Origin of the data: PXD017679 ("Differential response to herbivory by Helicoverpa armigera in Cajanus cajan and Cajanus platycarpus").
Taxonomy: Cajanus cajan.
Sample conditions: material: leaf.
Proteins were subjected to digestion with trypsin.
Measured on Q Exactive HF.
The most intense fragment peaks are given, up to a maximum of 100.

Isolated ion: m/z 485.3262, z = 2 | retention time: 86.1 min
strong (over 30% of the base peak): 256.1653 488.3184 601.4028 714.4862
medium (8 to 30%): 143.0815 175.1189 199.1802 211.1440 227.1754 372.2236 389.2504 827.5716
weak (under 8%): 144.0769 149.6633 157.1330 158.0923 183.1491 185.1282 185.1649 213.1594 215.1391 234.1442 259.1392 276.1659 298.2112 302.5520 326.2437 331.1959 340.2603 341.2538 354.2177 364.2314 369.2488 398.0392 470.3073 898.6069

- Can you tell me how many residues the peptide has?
  Number of residues: 9.

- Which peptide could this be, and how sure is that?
  AALILVLTR
Chance of being right: 0.99

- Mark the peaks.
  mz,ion
175.1189,y1
276.1659,y2
389.2504,y3
488.3184,y4
601.4028,y5
714.4862,y6
827.5716,y7
898.6069,y8
143.0815,b2
256.1653,b3
369.2488,b4
158.0923,y1-NH3
259.1392,y2-NH3
372.2236,y3-NH3
470.3073,y4-H2O
341.2538,a4
157.1330,int(AL-CO)
185.1282,int(AL)
185.1649,int(LV-CO)
199.1802,int(LI-CO)
213.1594,int(LV)
215.1391,int(LT)
227.1754,int(LI)
298.2112,int(ALI)
326.2437,int(ILV)
340.2603,int(LIL)

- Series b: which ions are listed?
  b2, b3 and b4.